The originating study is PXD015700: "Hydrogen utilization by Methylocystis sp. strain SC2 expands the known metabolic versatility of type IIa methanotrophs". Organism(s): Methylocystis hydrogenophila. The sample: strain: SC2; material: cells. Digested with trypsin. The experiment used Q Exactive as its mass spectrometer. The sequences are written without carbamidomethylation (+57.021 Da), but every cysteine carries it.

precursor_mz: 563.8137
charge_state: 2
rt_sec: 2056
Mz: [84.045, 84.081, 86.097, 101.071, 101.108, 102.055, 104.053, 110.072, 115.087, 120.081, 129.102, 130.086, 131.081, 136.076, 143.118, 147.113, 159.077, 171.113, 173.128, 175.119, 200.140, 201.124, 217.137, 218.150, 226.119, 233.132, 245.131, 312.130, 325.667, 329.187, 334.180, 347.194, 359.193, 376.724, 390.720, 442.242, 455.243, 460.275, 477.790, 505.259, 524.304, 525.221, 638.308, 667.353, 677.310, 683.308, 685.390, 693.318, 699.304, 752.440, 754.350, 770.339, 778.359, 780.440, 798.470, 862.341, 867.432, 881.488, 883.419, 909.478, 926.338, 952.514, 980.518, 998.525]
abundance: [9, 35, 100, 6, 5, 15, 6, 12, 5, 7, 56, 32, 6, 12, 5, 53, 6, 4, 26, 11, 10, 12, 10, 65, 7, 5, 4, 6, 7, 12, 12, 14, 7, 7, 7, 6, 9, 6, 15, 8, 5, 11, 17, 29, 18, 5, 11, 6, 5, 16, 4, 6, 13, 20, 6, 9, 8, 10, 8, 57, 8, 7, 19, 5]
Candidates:
1. GDRLPQIEAK: 0.99
Modifications: none; Formula: C48H83N15O16; Theoretical neutral mass: 1125.6142 Da; Mass error: -1.2 ppm; Share of listed intensity explained: 69%; Bond coverage: 7 of 9; Precursor neutral mass: 1125.613 Da; Order not fixed by the main ion series: G1-D2, P5-Q6
Assigned peaks: 147.113 (y1), 218.150 (y2), 347.194 (y3), 460.275 (y4), 685.390 (y6), 798.470 (y7), 477.790 (y8++), 442.242 (b4), 667.353 (b6), 334.180 (b6++), 780.440 (b7), 390.720 (b7++), 909.478 (b8), 455.243 (b8++), 980.518 (b9), 129.102 (y1-H2O), 130.086 (y1-NH3), 200.140 (y2-H2O), 201.124 (y2-NH3), 312.130 (b3-NH3), 325.667 (b6-NH3++), 752.440 (a7), 881.488 (a8), 226.119 (int(PQ)), 84.045 (imm E-H2O), 84.081 (imm K-NH3), 86.097 (imm L/I), 101.071 (imm Q), 101.108 (imm K), 102.055 (imm E)
Apparently also in the isolation window: MGHAGAIISATGDSAAEK (3+), giving 505.259 (y5), 525.221 (b6), 638.308 (b7), 677.310 (y7), 778.359 (y8)